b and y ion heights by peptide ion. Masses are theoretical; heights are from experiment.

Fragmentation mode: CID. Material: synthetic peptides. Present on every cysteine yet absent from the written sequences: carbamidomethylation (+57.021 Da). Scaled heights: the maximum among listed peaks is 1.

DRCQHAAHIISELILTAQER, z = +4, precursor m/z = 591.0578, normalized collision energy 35
```text
175.1190 | 0.02 <y1>
233.0993 | 0.01 <b5(3+)>
252.1323 | 0.01 <y4(2+)>
256.7784 | 0.01 <b6(3+)>
272.1353 | 0.01 <b2>
280.4574 | 0.01 <b7(3+)>
302.6561 | 0.05 <y5(2+)>
304.1616 | 0.05 <y2>
326.1437 | 0.01 <b8(3+)>
349.1454 | 0.01 <b5(2+)>
359.1981 | 0.17 <y6(2+)>
401.5331 | 0.02 <b10(3+)>
415.7402 | 0.03 <y7(2+)>
420.1825 | 0.02 <b7(2+)>
432.1660 | 0.26 <b3>
432.2201 | 0.26 <y3>
472.2822 | 0.03 <y8(2+)>
473.5580 | 0.12 <b12(3+)>
488.7119 | 0.03 <b8(2+)>
503.2572 | 0.34 <y4>
508.2911 | 0.04 <y13(3+)>
511.2527 | 0.58 <b13(3+)>
536.8035 | 0.04 <y9(2+)>
545.2540 | 0.09 <b9(2+)>
548.9473 | 0.51 <b14(3+)>
555.6492 | 0.05 <y15(3+)>
560.2245 | 0.06 <b4>
601.7960 | 0.09 <b10(2+)>
604.3049 | 0.45 <y5>
620.3246 | 0.21 <b16(3+)>
644.0036 | 0.08 <b17(3+)>
644.0217 | 0.08 <y17(3+)>
645.3120 | 0.05 <b11(2+)>
693.4036 | 0.03 <y12(2+)>
697.3652 | 0.06 <y18(3+)>
709.8333 | 0.15 <b12(2+)>
717.3890 | 0.31 <y6>
729.7040 | 0.07 <b19(3+)>
749.3989 | 0.03 <y19(3+)>
761.9330 | 0.02 <y13(2+)>
766.3754 | 0.85 <b13(2+)>
768.3206 | 0.06 <b6>
797.4516 | 0.03 <y14(2+)>
822.9174 | 1.00 <b14(2+)>
830.4730 | 0.05 <y7>
839.3577 | 0.01 <b7>
879.4594 | 0.18 <b15(2+)>
901.4996 | 0.01 <y16(2+)>
929.9833 | 0.01 <b16(2+)>
943.5571 | 0.01 <y8>
965.5018 | 0.01 <b17(2+)>
965.5289 | 0.01 <y17(2+)>
976.4166 | 0.01 <b8>
1029.5311 | 0.01 <b18(2+)>
1072.5997 | 0.01 <y9>
1089.5007 | 0.01 <b9>
1123.5947 | 0.01 <y19(2+)>
1159.6317 | 0.01 <y10>
```

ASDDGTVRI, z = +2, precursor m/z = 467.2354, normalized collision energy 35
```text
132.1019 | 0.01 <y1>
159.0764 | 0.28 <b2>
274.1034 | 0.15 <b3>
288.2030 | 0.50 <y2>
330.6874 | 0.01 <y6(2+)>
387.2714 | 0.45 <y3>
388.2009 | 0.19 <y7(2+)>
389.1303 | 0.49 <b4>
401.6881 | 0.76 <b8(2+)>
431.7169 | 0.29 <y8(2+)>
446.1518 | 0.11 <b5>
488.3191 | 0.27 <y4>
545.3406 | 0.84 <y5>
547.1995 | 0.12 <b6>
646.2679 | 0.11 <b7>
660.3675 | 0.56 <y6>
775.3945 | 1.00 <y7>
802.3690 | 0.36 <b8>
862.4265 | 0.07 <y8>
```

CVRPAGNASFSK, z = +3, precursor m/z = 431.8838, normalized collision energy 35
```text
147.1128 | 0.04 <y1>
191.1103 | 0.01 <y3(2+)>
208.6074 | 0.04 <b3(2+)>
234.1448 | 0.11 <y2>
257.1338 | 0.04 <b4(2+)>
260.1064 | 0.10 <b2>
270.1448 | 0.07 <y5(2+)>
292.6523 | 0.12 <b5(2+)>
321.1630 | 0.11 <b6(2+)>
327.1663 | 0.07 <y6(2+)>
355.6770 | 0.09 <y7(2+)>
378.1845 | 0.52 <b7(2+)>
381.2133 | 0.29 <y3>
391.1956 | 0.03 <y8(2+)>
413.7031 | 0.53 <b8(2+)>
416.2075 | 0.14 <b3>
439.7220 | 0.09 <y9(2+)>
457.2191 | 0.07 <b9(2+)>
468.2453 | 0.64 <y4>
513.2602 | 0.03 <b4>
517.7725 | 1.00 <y10(2+)>
530.7533 | 0.04 <b10(2+)>
539.2824 | 0.36 <y5>
567.3067 | 0.37 <y11(2+)>
574.2693 | 0.10 <b11(2+)>
584.2973 | 0.12 <b5>
641.3188 | 0.18 <b6>
653.3253 | 0.09 <y6>
710.3468 | 0.10 <y7>
755.3617 | 0.10 <b7>
781.3839 | 0.02 <y8>
826.3988 | 0.02 <b8>
878.4366 | 0.02 <y9>
913.4308 | 0.01 <b9>
1060.4993 | 0.01 <b10>
```

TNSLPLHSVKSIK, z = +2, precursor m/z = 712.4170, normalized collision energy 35
```text
216.0979 | 0.06 <b2>
260.1969 | 0.01 <y2>
303.1299 | 0.10 <b3>
331.2158 | 0.01 <y6(2+)>
347.2289 | 0.06 <y3>
382.2085 | 0.01 <b7(2+)>
416.2140 | 0.02 <b4>
456.2873 | 0.01 <y8(2+)>
475.2587 | 0.04 <b9(2+)>
475.3239 | 0.04 <y4>
504.8137 | 0.16 <y9(2+)>
513.2667 | 0.01 <b5>
539.3062 | 0.02 <b10(2+)>
561.3557 | 0.07 <y10(2+)>
574.3923 | 0.08 <y5>
582.8222 | 0.07 <b11(2+)>
604.8717 | 0.17 <y11(2+)>
626.3508 | 0.02 <b6>
639.3643 | 0.11 <b12(2+)>
661.4243 | 0.15 <y6>
763.4097 | 0.05 <b7>
798.4832 | 0.13 <y7>
850.4418 | 0.02 <b8>
911.5673 | 0.04 <y8>
949.5101 | 0.07 <b9>
1008.6201 | 1.00 <y9>
1077.6051 | 0.07 <b10>
1121.7041 | 0.04 <y10>
1164.6372 | 0.01 <b11>
1208.7361 | 0.05 <y11>
1277.7212 | 0.05 <b12>
1322.7791 | 0.01 <y12>
```

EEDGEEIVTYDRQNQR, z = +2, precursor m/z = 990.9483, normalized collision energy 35
```text
303.1775 | 0.01 <y2>
374.1194 | 0.01 <b3>
417.2205 | 0.01 <y3>
431.1409 | 0.01 <b4>
540.7627 | 0.01 <y8(2+)>
545.2791 | 0.08 <y4>
560.1835 | 0.01 <b5>
590.2969 | 0.01 <y9(2+)>
646.8389 | 0.09 <y10(2+)>
689.2261 | 0.01 <b6>
701.3801 | 0.20 <y5>
711.3602 | 0.09 <y11(2+)>
775.8815 | 0.01 <y12(2+)>
782.8417 | 0.02 <b13(2+)>
802.3101 | 0.02 <b7>
804.3923 | 1.00 <y13(2+)>
816.4071 | 0.01 <y6>
861.9057 | 0.15 <y14(2+)>
901.3785 | 0.02 <b8>
926.4270 | 0.15 <y15(2+)>
979.4704 | 0.01 <y7>
1002.4262 | 0.01 <b9>
1080.5181 | 0.01 <y8>
1165.4895 | 0.01 <b10>
1179.5865 | 0.01 <y9>
1280.5165 | 0.02 <b11>
1292.6705 | 0.01 <y10>
1421.7131 | 0.01 <y11>
1436.6176 | 0.01 <b12>
1564.6761 | 0.01 <b13>
1678.7191 | 0.01 <b14>
1722.8042 | 0.01 <y14>
1806.7777 | 0.02 <b15>
1851.8468 | 0.01 <y15>
```

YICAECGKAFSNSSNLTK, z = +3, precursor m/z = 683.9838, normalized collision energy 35
```text
238.1474 | 0.01 <y4(2+)>
248.1605 | 0.01 <y2>
277.1547 | 0.05 <b2>
325.1794 | 0.01 <y6(2+)>
361.2445 | 0.01 <y3>
382.2009 | 0.01 <y7(2+)>
425.7169 | 0.01 <y8(2+)>
437.1853 | 0.03 <b3>
475.2875 | 0.01 <y4>
491.7097 | 0.01 <b8(2+)>
499.2511 | 0.01 <y9(2+)>
508.2224 | 0.03 <b4>
527.2283 | 0.02 <b9(2+)>
534.7697 | 0.01 <y10(2+)>
562.3195 | 0.03 <y5>
598.8171 | 0.02 <y11(2+)>
600.7625 | 0.02 <b10(2+)>
627.3279 | 0.04 <y12(2+)>
637.2650 | 0.02 <b5>
644.2784 | 0.01 <b11(2+)>
649.3515 | 0.03 <y6>
701.2999 | 0.01 <b12(2+)>
707.3432 | 0.06 <y13(2+)>
744.8159 | 0.01 <b13(2+)>
763.3945 | 0.05 <y7>
771.8645 | 0.07 <y14(2+)>
788.3320 | 0.01 <b14(2+)>
797.2957 | 0.01 <b6>
807.3831 | 0.14 <y15(2+)>
845.3534 | 0.01 <b15(2+)>
850.4265 | 0.08 <y8>
854.3171 | 0.01 <b7>
887.3984 | 1.00 <y16(2+)>
901.8954 | 0.02 <b16(2+)>
943.9404 | 0.03 <y17(2+)>
952.4193 | 0.01 <b17(2+)>
982.4121 | 0.01 <b8>
997.4949 | 0.02 <y9>
1053.4492 | 0.02 <b9>
1068.5320 | 0.01 <y10>
1196.6270 | 0.01 <y11>
1200.5176 | 0.01 <b10>
1253.6484 | 0.01 <y12>
1287.5497 | 0.01 <b11>
1401.5925 | 0.01 <b12>
1413.6791 | 0.01 <y13>
1542.7217 | 0.01 <y14>
1575.6566 | 0.01 <b14>
```

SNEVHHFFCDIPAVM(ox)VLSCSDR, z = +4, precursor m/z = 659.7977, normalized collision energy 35
```text
202.0822 | 0.01 <b2>
235.4419 | 0.01 <b6(3+)>
269.1079 | 0.01 <y4(2+)>
284.1297 | 0.01 <b5(2+)>
284.4647 | 0.01 <b7(3+)>
290.1459 | 0.01 <y2>
312.6239 | 0.01 <y5(2+)>
331.1248 | 0.01 <b3>
333.4875 | 0.01 <b8(3+)>
369.1660 | 0.05 <y6(2+)>
377.1779 | 0.05 <y3>
418.7002 | 0.04 <y7(2+)>
425.1733 | 0.01 <b10(3+)>
426.1934 | 0.01 <b7(2+)>
430.1932 | 0.03 <b4>
492.2179 | 0.13 <y8(2+)>
495.2190 | 0.03 <b12(3+)>
499.7276 | 0.03 <b8(2+)>
518.8980 | 0.02 <b13(3+)>
537.2086 | 0.18 <y4>
541.7521 | 0.07 <y9(2+)>
551.9208 | 0.10 <b14(3+)>
577.2706 | 0.05 <y10(2+)>
579.7429 | 0.06 <b9(2+)>
600.9326 | 1.00 <b15(3+)>
624.2406 | 0.57 <y5>
633.9554 | 0.49 <b16(3+)>
671.6501 | 0.17 <b17(3+)>
682.3391 | 0.02 <y12(2+)>
690.6462 | 0.01 <y17(3+)>
693.7984 | 0.14 <b11(2+)>
700.6608 | 0.30 <b18(3+)>
704.3110 | 0.04 <b6>
736.3325 | 0.04 <y18(3+)>
737.3246 | 0.24 <y6>
742.3248 | 0.02 <b12(2+)>
754.0043 | 0.04 <b19(3+)>
769.3553 | 0.03 <y19(3+)>
777.8433 | 0.23 <b13(2+)>
812.3696 | 0.03 <y20(3+)>
819.8679 | 0.04 <y14(2+)>
827.3776 | 0.34 <b14(2+)>
836.3931 | 0.17 <y7>
850.3839 | 0.06 <y21(3+)>
851.3795 | 0.03 <b7>
893.4020 | 0.01 <y15(2+)>
900.8953 | 0.51 <b15(2+)>
950.4294 | 0.44 <b16(2+)>
966.9363 | 0.01 <y16(2+)>
983.4285 | 0.03 <y8>
998.4479 | 0.01 <b8>
1006.9715 | 0.05 <b17(2+)>
1035.4657 | 0.01 <y17(2+)>
1050.4875 | 0.02 <b18(2+)>
1082.4969 | 0.01 <y9>
1103.9951 | 0.01 <y18(2+)>
1130.5028 | 0.01 <b19(2+)>
1153.5294 | 0.01 <y19(2+)>
1153.5341 | 0.01 <y10>
1158.4785 | 0.01 <b9>
1174.0188 | 0.01 <b20(2+)>
1231.5323 | 0.01 <b21(2+)>
1273.5055 | 0.01 <b10>
1386.5896 | 0.01 <b11>
1483.6423 | 0.01 <b12>
```

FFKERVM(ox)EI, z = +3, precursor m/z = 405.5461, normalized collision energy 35
```text
132.1019 | 0.03 <y1>
212.1232 | 0.01 <b3(2+)>
261.1445 | 0.01 <y2>
276.6445 | 0.01 <b4(2+)>
295.1441 | 0.03 <b2>
332.1783 | 0.01 <y5(2+)>
354.6950 | 0.01 <b5(2+)>
396.6996 | 0.02 <y6(2+)>
408.1799 | 0.01 <y3>
423.2391 | 0.01 <b3>
460.7471 | 0.08 <y7(2+)>
477.7469 | 0.10 <b7(2+)>
507.2483 | 0.01 <y4>
534.2813 | 0.08 <y8(2+)>
542.2682 | 1.00 <b8(2+)>
663.3494 | 0.01 <y5>
708.3828 | 0.01 <b5>
792.3920 | 0.01 <y6>
807.4512 | 0.01 <b6>
```

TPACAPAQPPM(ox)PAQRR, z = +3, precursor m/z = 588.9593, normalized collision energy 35
```text
166.1137 | 0.01 <y2(2+)>
175.1190 | 0.01 <y1>
199.1077 | 0.05 <b2>
230.1430 | 0.01 <y3(2+)>
265.6615 | 0.01 <y4(2+)>
270.1448 | 0.07 <b3>
314.1879 | 0.01 <y5(2+)>
331.2201 | 0.01 <y2>
430.1755 | 0.07 <b4>
436.2320 | 0.01 <y7(2+)>
459.2786 | 0.01 <y3>
484.7584 | 0.10 <y8(2+)>
501.2126 | 0.12 <b5>
530.3157 | 0.01 <y4>
548.7877 | 0.04 <y9(2+)>
584.3062 | 0.01 <y10(2+)>
598.2654 | 0.01 <b6>
627.3685 | 0.01 <y5>
632.8326 | 1.00 <y11(2+)>
668.3511 | 0.59 <y12(2+)>
669.3025 | 0.10 <b7>
748.3665 | 0.60 <y13(2+)>
774.4039 | 0.01 <y6>
783.8850 | 0.56 <y14(2+)>
795.8794 | 0.02 <b15(2+)>
797.3610 | 0.03 <b8>
832.4114 | 0.05 <y15(2+)>
871.4567 | 0.01 <y7>
894.4138 | 0.01 <b9>
968.5095 | 0.01 <y8>
991.4666 | 0.01 <b10>
1138.5020 | 0.01 <b11>
1264.6580 | 0.01 <y11>
```

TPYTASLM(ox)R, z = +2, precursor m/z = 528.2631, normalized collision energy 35
```text
175.1190 | 0.04 <y1>
199.1077 | 0.10 <b2>
297.1574 | 0.01 <y5(2+)>
322.1544 | 0.09 <y2>
347.6812 | 0.01 <y6(2+)>
362.1711 | 0.23 <b3>
429.2129 | 0.60 <y7(2+)>
435.2384 | 0.15 <y3>
463.2187 | 0.23 <b4>
477.7393 | 0.97 <y8(2+)>
522.2704 | 0.42 <y4>
534.2559 | 0.01 <b5>
593.3076 | 1.00 <y5>
621.2878 | 0.03 <b6>
694.3552 | 0.79 <y6>
734.3719 | 0.02 <b7>
857.4186 | 0.60 <y7>
881.4073 | 0.02 <b8>
954.4713 | 0.02 <y8>
```

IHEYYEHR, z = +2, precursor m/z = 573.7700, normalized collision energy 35
```text
175.1190 | 0.08 <y1>
251.1503 | 0.35 <b2>
272.1317 | 0.01 <b4(2+)>
312.1779 | 0.21 <y2>
380.1928 | 0.21 <b3>
384.1772 | 0.02 <y5(2+)>
418.1847 | 0.03 <b6(2+)>
441.2205 | 0.07 <y3>
448.6985 | 0.04 <y6(2+)>
517.2280 | 0.80 <y7(2+)>
543.2562 | 0.09 <b4>
604.2838 | 0.13 <y4>
706.3195 | 0.04 <b5>
767.3471 | 0.37 <y5>
835.3621 | 0.14 <b6>
896.3897 | 1.00 <y6>
972.4210 | 0.06 <b7>
1033.4486 | 0.01 <y7>
```

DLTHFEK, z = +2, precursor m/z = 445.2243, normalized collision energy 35
```text
147.1128 | 0.05 <y1>
229.1183 | 0.21 <b2>
276.1554 | 0.05 <y2>
280.6450 | 0.01 <y4(2+)>
330.1660 | 0.06 <b3>
331.1689 | 0.22 <y5(2+)>
387.7109 | 0.44 <y6(2+)>
423.2238 | 0.20 <y3>
467.2249 | 0.05 <b4>
560.2827 | 0.32 <y4>
614.2933 | 0.06 <b5>
661.3304 | 1.00 <y5>
743.3359 | 0.30 <b6>
774.4145 | 0.01 <y6>
```

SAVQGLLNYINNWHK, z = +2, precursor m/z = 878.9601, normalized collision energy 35
```text
258.1448 | 0.02 <b3>
284.1717 | 0.06 <y2>
386.2034 | 0.02 <b4>
443.2249 | 0.04 <b5>
470.2510 | 0.11 <y3>
487.7458 | 0.01 <y7(2+)>
544.7672 | 0.01 <y8(2+)>
556.3090 | 0.15 <b6>
584.2939 | 0.15 <y4>
601.3093 | 0.01 <y9(2+)>
657.8513 | 0.02 <y10(2+)>
669.3930 | 0.14 <b7>
686.3621 | 0.14 <y11(2+)>
698.3369 | 0.52 <y5>
750.3913 | 0.27 <y12(2+)>
783.4359 | 0.09 <b8>
799.9255 | 0.38 <y13(2+)>
805.9073 | 0.08 <b14(2+)>
811.4210 | 0.43 <y6>
835.4441 | 0.04 <y14(2+)>
946.4993 | 0.22 <b9>
974.4843 | 0.47 <y7>
1059.5834 | 0.13 <b10>
1088.5272 | 1.00 <y8>
1173.6262 | 0.09 <b11>
1201.6113 | 0.77 <y9>
1287.6692 | 0.05 <b12>
1314.6953 | 0.12 <y10>
1371.7168 | 0.43 <y11>
1473.7485 | 0.09 <b13>
1499.7754 | 0.06 <y12>
1598.8438 | 0.01 <y13>
1610.8074 | 0.08 <b14>
```

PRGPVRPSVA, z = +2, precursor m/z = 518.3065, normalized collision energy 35
```text
189.1234 | 0.03 <y2>
254.1555 | 0.35 <b5(2+)>
254.1611 | 0.35 <b2>
276.1554 | 0.01 <y3>
311.1826 | 0.05 <b3>
314.6925 | 0.01 <y6(2+)>
332.2061 | 0.31 <b6(2+)>
363.2189 | 0.02 <y7(2+)>
373.2082 | 0.17 <y4>
380.7325 | 0.02 <b7(2+)>
424.2485 | 0.14 <b8(2+)>
469.7802 | 0.16 <y9(2+)>
473.7827 | 0.28 <b9(2+)>
507.3038 | 0.09 <b5>
529.3093 | 0.04 <y5>
628.3777 | 0.03 <y6>
663.4049 | 0.10 <b6>
725.4304 | 0.18 <y7>
760.4576 | 0.01 <b7>
782.4519 | 1.00 <y8>
847.4897 | 0.01 <b8>
938.5530 | 0.01 <y9>
946.5581 | 0.01 <b9>
```